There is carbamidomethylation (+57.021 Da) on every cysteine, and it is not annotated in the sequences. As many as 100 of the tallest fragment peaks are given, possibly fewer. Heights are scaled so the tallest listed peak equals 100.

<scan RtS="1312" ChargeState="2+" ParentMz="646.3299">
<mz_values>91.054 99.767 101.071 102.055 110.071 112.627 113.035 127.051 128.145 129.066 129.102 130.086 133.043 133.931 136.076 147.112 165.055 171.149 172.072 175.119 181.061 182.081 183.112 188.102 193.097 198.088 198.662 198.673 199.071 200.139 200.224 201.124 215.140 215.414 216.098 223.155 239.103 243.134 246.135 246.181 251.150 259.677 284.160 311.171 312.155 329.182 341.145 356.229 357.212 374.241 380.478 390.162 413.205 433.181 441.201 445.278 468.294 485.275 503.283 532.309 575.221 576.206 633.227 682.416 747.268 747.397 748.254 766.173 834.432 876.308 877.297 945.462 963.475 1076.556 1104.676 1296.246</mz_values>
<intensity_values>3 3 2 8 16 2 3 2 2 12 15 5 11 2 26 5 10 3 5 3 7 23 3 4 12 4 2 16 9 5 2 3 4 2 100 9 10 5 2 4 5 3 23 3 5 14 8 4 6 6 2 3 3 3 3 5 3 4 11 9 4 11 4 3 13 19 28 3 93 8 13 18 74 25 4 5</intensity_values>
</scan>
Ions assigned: b(2) 216.098, y(8) 834.432, y(9) 963.475, y(10) 1076.556, y(7) 747.397, y(9)-H2O 945.462, y(1)-H2O 129.102, b(3) 329.182, b(2)-NH3 199.071, y(5) 532.309, immonium E 102.055, y(3) 374.241, y(3)-NH3 357.212, y(1) 147.112, IE internal 243.134, b(3)-NH3 312.155, y(1)-NH3 130.086, y(4) 445.278, y(2) 246.181, b(2)-H2O 198.088, a(2) 188.102, IE-CO internal 215.140, y(3)-H2O 356.229, b(4)-NH3 441.201, STNS internal 390.162, b(3)-H2O 311.171, immonium Q 101.071
Best candidate: TNIESTNSAQVK (99%)
PTMs: none
Chemical formula: C52H90N16O22
Theoretical neutral mass: 1290.6416 Da
Precursor error: +2.9 ppm
Explained intensity: 55%
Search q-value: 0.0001
Observed mass: 1290.645 Da
Residues whose order the peaks leave open: T1-N2, T6-N7

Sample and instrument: In terms of species, the sample is from Schistosoma mansoni. The sample: material: esophageal fragment; time: adult, 45 days after mouse infection. Proteolytic enzyme: trypsin.